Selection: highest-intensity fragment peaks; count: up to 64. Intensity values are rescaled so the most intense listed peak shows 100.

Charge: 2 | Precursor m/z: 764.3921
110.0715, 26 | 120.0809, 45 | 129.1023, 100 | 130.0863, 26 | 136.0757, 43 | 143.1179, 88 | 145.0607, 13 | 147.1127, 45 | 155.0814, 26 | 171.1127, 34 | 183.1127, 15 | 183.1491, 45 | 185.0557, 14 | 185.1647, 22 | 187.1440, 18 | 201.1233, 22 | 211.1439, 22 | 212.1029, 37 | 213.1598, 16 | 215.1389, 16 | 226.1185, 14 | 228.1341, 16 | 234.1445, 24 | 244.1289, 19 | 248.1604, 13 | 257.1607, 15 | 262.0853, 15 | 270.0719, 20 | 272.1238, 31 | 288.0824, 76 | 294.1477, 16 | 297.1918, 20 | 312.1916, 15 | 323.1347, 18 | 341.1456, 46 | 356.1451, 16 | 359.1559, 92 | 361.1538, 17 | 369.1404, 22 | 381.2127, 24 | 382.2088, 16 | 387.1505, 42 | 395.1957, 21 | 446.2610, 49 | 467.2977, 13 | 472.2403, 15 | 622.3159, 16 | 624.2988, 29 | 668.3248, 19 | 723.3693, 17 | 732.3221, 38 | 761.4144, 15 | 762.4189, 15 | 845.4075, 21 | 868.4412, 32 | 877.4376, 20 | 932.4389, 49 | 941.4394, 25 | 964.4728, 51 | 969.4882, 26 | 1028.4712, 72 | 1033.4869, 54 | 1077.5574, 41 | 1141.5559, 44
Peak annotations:
* 147.1127 = y1
* 294.1477 = y2
* 395.1957 = y3
* 732.3221 = y6
* 845.4075 = y7
* 932.4389 = y8
* 1033.4869 = y9
* 622.3159 = y11²⁺
* 171.1127 = b2
* 228.1341 = b3
* 382.2088 = b5
* 129.1023 = y1-H2O
* 130.0863 = y1-NH3
* 668.3248 = y6-CH4SO
* 868.4412 = y8-CH4SO
* 969.4882 = y9-CH4SO
* 143.1179 = a2
* 212.1029 = internal GGP
* 312.1916 = internal PLT
* 136.0757 = imm(Y)
Putative IDs:
1. GIGGPLTSISSYTM[Oxidation]K | near certain
Modifications: oxidation on M14
Elemental formula: C66H110N16O23S
Precursor error: +3.0 ppm
Explained intensity: 37%
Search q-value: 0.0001
Species: Methanothermobacter thermautotrophicus
Observed mass: 1526.770 Da
Stretches of unproven order: G1-I2, S10-Y12

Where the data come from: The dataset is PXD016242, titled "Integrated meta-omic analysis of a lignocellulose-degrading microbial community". Sample conditions: organism: SEM1b microbial consortium (Ruminiclostridium thermocellum, Coprothermobacter proteolyticus, Methanothermobacter thermautotrophicus and others); material: cells from culture; medium: spruce cellulose medium; time: 23 h. Digestion was done with trypsin. Run on Q Exactive, fragmented with HCD.